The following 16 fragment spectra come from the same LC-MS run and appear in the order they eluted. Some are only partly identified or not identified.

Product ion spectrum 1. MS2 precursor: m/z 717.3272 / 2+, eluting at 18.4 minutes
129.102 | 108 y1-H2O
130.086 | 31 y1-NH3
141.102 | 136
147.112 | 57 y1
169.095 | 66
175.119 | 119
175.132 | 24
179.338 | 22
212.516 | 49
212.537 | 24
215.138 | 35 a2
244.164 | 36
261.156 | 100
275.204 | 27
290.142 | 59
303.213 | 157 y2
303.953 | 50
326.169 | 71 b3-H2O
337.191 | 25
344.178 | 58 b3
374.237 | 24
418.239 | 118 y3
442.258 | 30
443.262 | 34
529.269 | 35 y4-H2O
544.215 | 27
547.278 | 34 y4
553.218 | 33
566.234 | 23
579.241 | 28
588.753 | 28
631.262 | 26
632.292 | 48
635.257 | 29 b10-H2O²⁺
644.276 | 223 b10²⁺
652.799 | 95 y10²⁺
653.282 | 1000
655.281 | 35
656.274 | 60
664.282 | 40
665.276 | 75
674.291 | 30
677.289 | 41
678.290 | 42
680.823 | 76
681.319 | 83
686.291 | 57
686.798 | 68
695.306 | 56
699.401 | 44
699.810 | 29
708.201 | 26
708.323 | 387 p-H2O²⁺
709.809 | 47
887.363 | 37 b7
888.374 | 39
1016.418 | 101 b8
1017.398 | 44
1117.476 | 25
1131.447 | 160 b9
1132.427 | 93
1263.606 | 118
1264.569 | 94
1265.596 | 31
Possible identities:
* ELTYQTEEDRK and a sodium ion in place of a proton (+21.982 Da), position not fixed by the fragments: highly likely
Observed mass: 1432.640 Da

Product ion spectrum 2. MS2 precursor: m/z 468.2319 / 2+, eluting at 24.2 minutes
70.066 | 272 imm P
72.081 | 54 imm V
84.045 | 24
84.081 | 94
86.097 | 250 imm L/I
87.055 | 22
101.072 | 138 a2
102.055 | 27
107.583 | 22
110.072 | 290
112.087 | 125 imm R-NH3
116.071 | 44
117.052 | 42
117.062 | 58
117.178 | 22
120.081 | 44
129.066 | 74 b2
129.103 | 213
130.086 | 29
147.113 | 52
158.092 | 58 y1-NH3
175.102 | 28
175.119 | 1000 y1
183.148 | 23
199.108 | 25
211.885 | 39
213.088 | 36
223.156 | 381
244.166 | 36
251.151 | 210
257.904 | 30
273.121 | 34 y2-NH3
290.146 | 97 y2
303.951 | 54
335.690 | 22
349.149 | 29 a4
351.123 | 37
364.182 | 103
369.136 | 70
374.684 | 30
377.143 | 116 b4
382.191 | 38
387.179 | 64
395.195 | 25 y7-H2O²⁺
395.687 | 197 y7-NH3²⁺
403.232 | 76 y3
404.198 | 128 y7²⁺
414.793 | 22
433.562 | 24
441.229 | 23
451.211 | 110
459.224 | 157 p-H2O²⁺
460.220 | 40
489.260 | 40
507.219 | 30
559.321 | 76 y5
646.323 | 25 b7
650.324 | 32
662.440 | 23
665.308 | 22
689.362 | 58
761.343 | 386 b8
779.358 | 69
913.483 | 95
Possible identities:
* GAPEGVIDR + a sodium ion in place of a proton (+21.982 Da) (site open): highly likely
Observed mass: 934.449 Da

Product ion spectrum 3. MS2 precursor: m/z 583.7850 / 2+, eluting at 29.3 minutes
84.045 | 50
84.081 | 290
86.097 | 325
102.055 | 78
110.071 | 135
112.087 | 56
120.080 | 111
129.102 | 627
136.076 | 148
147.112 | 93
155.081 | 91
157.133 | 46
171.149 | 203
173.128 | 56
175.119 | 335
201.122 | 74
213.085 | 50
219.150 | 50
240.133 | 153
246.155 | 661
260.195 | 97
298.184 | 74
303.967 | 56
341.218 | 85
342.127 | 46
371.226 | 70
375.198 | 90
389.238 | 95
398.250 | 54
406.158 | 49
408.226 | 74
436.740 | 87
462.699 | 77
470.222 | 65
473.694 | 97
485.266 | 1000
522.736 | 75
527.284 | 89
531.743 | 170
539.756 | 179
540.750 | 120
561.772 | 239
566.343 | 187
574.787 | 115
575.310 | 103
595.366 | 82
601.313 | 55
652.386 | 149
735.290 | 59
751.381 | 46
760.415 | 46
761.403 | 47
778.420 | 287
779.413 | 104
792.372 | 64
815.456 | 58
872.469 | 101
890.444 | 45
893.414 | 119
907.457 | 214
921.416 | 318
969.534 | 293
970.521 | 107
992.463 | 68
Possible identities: unassigned
Observed mass: 1165.555 Da

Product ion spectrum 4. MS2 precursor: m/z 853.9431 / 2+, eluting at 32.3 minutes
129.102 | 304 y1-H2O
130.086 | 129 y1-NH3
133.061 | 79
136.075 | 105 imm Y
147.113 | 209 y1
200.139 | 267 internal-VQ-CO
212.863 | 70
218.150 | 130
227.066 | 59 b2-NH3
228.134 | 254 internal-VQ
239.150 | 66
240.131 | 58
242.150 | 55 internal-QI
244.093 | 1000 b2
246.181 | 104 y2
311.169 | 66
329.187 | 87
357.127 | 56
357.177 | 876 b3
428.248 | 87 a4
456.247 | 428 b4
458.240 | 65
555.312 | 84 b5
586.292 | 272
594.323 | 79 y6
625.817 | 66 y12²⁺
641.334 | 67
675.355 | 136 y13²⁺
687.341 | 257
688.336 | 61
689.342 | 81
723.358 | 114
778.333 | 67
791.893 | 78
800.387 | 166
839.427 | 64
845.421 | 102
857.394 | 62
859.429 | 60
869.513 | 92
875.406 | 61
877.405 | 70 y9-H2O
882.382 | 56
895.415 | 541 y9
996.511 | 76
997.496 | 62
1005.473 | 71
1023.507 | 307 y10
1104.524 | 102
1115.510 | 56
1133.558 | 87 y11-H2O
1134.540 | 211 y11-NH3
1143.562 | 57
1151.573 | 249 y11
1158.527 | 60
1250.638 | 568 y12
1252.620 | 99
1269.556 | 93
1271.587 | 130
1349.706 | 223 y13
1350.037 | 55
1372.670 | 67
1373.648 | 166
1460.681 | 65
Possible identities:
* DQIVVQKGDEAGGYVK as its M+1 isotope: almost certain
Elemental formula: C74H120N20O26
Observed mass: 1705.872 Da (M+1 peak)

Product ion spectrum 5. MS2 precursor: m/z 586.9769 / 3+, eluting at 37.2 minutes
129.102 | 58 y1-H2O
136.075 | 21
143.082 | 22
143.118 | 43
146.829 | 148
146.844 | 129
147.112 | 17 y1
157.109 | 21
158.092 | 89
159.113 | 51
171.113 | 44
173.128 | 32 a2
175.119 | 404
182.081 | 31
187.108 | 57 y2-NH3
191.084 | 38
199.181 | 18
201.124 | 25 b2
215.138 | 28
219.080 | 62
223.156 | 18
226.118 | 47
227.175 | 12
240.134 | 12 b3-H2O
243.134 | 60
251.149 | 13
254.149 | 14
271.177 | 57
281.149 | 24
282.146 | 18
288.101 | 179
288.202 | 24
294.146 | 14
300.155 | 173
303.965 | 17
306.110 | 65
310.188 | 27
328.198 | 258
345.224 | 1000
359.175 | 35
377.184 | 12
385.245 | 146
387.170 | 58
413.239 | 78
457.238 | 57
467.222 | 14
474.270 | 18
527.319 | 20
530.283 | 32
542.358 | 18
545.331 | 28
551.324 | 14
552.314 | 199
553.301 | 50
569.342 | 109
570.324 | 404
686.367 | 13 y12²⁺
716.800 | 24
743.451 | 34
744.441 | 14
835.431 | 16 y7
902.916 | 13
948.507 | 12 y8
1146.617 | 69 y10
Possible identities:
* VTGEPQPTITWTKDGK as its M+1 isotope: more likely than not
Observed mass: 1757.909 Da (M+1 peak)

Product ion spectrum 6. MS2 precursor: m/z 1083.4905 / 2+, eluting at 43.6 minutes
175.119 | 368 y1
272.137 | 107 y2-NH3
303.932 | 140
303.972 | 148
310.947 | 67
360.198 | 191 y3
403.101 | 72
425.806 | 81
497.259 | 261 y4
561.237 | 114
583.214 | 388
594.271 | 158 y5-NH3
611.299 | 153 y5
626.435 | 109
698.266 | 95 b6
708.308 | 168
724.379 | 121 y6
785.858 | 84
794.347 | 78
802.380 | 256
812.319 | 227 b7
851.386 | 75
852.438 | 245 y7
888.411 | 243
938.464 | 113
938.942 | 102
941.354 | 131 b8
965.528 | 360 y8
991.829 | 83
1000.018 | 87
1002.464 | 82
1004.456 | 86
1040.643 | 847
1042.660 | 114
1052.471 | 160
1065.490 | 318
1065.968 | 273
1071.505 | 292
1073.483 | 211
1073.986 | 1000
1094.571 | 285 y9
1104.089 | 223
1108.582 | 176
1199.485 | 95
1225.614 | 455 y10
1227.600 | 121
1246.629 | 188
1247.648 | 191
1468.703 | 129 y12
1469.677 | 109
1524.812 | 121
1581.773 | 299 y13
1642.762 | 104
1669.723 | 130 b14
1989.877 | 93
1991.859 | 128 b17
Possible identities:
* KMEGDLNEMEIQLNHANR with an aluminium ion in place of three protons (+23.958 Da) (unlocalised): highly likely
Observed mass: 2164.966 Da

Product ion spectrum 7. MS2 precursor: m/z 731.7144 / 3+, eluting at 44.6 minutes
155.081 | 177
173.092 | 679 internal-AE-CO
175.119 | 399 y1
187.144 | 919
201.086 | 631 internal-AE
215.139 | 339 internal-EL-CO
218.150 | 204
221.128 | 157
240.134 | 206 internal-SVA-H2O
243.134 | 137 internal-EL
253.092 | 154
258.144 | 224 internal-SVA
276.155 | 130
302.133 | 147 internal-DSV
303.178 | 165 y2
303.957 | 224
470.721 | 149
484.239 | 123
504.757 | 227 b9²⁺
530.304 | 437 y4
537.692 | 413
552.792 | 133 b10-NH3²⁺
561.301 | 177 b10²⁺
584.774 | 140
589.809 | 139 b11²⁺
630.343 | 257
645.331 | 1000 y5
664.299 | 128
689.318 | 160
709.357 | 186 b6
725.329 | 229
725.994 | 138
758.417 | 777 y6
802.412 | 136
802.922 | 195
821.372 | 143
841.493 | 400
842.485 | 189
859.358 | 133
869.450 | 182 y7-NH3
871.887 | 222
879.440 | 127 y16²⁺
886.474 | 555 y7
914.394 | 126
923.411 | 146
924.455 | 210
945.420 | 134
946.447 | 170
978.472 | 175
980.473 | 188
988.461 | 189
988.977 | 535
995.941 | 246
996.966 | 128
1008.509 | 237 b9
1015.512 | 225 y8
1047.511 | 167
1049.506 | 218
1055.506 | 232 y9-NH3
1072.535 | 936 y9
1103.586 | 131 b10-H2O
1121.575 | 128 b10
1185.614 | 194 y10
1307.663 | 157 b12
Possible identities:
* [Acetyl]-KKHADSVAELGEQIDNLQR: more likely than not
Observed mass: 2192.121 Da

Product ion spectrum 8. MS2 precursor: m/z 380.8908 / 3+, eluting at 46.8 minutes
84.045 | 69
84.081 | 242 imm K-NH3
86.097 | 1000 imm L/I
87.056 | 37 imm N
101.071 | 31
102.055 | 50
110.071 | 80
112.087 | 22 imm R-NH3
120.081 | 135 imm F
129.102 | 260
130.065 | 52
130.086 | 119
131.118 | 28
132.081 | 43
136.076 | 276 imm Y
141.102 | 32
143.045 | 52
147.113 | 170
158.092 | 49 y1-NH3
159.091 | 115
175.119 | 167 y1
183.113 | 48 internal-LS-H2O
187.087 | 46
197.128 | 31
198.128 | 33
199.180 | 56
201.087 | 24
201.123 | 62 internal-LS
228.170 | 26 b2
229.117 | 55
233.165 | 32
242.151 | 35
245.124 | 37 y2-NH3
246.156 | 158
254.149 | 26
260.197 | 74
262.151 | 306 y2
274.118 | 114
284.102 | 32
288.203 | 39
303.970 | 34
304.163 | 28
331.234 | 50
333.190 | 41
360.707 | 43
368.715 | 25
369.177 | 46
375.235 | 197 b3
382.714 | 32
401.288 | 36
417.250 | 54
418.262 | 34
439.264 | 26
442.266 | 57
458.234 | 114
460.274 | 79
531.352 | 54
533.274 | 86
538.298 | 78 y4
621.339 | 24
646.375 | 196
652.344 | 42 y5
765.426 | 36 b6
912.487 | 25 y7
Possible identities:
* VKFLNYLSR as its M+1 isotope: almost certain
Elemental formula: C54H86N14O13
Observed mass: 1139.651 Da (M+1 peak)

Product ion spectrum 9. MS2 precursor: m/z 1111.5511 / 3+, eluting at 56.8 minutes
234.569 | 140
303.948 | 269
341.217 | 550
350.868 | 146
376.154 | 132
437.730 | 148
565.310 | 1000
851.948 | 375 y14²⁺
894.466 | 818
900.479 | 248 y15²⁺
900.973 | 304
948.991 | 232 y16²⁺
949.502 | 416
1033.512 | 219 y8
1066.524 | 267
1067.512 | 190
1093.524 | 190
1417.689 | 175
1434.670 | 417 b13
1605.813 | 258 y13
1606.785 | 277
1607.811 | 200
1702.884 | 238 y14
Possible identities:
* YAEETLSAKDPTQPPPPPLQHYLEQPVER as its M+2 isotope: about even
Observed mass: 3331.631 Da (M+2 peak)

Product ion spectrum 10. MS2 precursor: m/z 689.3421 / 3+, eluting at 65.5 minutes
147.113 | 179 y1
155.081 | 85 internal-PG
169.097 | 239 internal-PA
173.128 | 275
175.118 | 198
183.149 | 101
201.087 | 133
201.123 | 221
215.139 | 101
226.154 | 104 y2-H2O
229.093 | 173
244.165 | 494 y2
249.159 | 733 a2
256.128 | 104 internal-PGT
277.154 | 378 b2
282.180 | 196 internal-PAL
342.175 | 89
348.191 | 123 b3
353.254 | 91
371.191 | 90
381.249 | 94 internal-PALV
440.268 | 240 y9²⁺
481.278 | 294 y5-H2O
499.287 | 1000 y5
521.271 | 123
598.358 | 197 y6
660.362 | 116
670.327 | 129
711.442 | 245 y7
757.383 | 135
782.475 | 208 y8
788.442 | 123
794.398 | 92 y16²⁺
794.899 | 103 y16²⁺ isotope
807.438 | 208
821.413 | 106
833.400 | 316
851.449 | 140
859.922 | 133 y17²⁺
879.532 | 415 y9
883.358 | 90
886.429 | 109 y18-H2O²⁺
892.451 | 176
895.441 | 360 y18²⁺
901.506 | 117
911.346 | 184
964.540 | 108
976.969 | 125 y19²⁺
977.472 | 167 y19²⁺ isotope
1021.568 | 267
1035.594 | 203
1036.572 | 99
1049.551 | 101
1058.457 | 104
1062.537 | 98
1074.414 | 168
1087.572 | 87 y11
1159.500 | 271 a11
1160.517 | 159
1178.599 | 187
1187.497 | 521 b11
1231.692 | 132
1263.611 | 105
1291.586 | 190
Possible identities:
* IYAMNSEGLGEPALVPGTPK plus a sodium ion in place of a proton (+21.982 Da), site not determined: highly likely
Observed mass: 2065.004 Da

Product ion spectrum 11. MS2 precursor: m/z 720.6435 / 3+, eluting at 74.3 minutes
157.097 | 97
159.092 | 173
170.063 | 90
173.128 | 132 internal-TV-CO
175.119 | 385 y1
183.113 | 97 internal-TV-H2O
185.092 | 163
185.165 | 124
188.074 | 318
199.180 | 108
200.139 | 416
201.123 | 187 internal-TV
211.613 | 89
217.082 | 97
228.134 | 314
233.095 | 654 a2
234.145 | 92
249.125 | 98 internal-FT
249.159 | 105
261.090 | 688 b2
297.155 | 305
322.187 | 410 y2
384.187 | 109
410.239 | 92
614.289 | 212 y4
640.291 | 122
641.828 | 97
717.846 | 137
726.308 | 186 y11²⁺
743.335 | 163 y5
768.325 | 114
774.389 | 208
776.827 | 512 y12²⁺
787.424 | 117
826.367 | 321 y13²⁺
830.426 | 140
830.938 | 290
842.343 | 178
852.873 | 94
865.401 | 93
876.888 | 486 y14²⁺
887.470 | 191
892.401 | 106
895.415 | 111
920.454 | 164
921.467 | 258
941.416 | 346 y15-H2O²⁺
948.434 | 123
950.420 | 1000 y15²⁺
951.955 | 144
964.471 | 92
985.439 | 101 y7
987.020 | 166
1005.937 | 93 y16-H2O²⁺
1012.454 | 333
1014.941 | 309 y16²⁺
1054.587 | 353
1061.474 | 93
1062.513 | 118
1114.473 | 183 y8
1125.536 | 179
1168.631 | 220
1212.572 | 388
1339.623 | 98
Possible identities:
* MEFTVTSLDENQEYEFR with a sodium ion in place of a proton (+21.982 Da) (unlocalised): highly likely
Observed mass: 2158.909 Da

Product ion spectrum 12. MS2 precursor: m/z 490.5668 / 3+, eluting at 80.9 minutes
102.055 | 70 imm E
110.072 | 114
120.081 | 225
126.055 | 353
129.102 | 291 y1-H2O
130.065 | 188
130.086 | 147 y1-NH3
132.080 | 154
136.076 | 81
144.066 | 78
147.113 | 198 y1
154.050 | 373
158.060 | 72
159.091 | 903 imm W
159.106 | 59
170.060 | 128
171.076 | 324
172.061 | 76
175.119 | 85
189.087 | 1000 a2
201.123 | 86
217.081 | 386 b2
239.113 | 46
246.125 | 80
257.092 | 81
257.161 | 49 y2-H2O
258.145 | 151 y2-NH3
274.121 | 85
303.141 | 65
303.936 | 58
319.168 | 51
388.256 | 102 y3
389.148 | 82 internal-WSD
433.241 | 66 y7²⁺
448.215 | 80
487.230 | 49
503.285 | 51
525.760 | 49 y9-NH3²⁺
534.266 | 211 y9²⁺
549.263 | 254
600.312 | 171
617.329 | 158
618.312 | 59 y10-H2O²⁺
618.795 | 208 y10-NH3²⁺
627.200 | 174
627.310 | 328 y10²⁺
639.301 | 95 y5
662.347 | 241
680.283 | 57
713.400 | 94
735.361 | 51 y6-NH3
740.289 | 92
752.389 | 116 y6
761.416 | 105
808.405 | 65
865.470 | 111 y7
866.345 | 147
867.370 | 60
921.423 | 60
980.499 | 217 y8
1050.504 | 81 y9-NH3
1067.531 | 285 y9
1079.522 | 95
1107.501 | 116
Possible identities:
* SEWSDLLNDLQK with a sodium ion in place of a proton (+21.982 Da); the site is not settled: highly likely
Observed mass: 1468.679 Da

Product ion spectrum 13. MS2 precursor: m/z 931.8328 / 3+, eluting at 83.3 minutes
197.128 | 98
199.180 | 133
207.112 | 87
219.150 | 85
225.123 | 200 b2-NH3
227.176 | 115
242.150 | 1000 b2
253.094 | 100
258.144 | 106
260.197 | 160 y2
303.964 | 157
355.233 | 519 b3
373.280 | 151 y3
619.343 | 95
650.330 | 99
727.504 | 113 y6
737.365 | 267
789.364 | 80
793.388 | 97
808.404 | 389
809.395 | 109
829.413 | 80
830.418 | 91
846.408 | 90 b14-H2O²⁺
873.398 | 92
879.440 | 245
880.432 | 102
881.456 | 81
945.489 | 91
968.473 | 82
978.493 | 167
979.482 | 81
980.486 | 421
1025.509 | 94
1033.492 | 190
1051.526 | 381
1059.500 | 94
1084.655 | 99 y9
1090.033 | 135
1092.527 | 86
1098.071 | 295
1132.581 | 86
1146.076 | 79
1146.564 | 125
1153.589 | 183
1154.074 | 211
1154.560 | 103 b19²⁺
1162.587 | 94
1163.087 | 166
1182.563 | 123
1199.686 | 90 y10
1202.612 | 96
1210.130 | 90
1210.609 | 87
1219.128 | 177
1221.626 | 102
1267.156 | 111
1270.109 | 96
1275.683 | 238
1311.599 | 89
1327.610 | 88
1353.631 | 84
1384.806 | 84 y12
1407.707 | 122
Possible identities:
* LQLLEPFDKWDGKDLEDLQILIK plus an aluminium ion in place of three protons (+23.958 Da), site not determined: about even
Observed mass: 2792.477 Da

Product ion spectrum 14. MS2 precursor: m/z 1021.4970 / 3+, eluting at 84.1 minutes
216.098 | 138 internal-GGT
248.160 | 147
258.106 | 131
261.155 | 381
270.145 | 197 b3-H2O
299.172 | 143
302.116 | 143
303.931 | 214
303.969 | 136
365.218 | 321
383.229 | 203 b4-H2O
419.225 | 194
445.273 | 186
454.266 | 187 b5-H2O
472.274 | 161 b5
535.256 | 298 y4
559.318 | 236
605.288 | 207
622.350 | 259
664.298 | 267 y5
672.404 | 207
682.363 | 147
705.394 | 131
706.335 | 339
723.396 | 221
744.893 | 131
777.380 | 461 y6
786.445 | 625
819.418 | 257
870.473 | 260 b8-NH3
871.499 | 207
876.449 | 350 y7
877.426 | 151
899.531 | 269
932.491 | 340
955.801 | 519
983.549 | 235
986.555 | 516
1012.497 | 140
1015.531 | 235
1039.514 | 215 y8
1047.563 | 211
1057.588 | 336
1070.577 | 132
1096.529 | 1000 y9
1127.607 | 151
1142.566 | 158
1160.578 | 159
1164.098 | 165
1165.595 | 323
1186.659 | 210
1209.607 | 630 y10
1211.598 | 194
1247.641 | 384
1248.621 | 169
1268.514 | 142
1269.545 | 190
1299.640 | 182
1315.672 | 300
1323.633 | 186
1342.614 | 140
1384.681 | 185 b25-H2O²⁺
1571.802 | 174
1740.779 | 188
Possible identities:
* SISLAWTKPM[Oxidation]YDGGTDIIGYVLEMQEK as its M+1 isotope: highly likely
Elemental formula: C137H213N31O44S2
Observed mass: 3061.469 Da (M+1 peak)

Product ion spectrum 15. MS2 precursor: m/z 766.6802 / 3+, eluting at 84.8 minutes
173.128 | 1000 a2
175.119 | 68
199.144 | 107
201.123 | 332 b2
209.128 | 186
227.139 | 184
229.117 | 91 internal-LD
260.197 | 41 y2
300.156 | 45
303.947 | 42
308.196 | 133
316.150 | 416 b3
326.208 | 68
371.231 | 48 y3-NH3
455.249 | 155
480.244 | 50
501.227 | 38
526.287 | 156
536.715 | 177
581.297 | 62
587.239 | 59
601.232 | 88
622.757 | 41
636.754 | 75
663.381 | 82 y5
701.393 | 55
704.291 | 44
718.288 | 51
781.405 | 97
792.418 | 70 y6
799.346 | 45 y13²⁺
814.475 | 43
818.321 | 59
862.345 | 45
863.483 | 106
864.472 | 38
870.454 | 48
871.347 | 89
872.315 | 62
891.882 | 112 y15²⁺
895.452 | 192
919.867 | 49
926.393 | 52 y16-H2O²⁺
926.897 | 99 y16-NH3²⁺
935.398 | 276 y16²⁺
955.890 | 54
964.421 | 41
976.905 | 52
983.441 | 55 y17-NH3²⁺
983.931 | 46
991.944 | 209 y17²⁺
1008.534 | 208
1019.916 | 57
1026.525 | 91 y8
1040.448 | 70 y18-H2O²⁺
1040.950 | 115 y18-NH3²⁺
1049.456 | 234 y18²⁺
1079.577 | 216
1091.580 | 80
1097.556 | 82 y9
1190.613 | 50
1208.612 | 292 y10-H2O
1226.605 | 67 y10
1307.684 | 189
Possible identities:
* SLDLSGQAFDEAYAEFQQLK plus a potassium ion in place of a proton (+37.956 Da), site not determined: highly likely
Observed mass: 2297.019 Da

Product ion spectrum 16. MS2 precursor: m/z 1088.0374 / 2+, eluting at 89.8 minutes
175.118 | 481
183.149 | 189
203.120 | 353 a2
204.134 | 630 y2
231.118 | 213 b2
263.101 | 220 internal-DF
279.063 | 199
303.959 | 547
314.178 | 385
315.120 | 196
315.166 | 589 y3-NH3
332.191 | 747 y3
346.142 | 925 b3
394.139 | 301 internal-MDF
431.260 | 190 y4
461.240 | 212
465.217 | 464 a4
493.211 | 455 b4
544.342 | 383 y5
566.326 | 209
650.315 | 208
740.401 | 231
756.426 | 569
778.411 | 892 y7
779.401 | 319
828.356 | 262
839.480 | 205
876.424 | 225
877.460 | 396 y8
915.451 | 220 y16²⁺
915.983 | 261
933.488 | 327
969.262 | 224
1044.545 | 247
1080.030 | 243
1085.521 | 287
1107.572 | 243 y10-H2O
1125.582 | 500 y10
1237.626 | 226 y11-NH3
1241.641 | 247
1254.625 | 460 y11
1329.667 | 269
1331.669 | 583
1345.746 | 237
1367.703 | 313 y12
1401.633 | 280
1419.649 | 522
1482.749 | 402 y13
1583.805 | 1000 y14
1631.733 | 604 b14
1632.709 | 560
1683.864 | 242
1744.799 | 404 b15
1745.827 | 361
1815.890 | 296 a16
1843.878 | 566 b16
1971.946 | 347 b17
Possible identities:
* VMDFVTDLEFTVPDLVQGK and a sodium ion in place of a proton (+21.982 Da), position not fixed by the fragments: highly likely
Observed mass: 2174.060 Da

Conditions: Taxonomy: Mus musculus. Proteins were proteolysed with trypsin. Fragmentation: HCD; instrument: Q Exactive HF.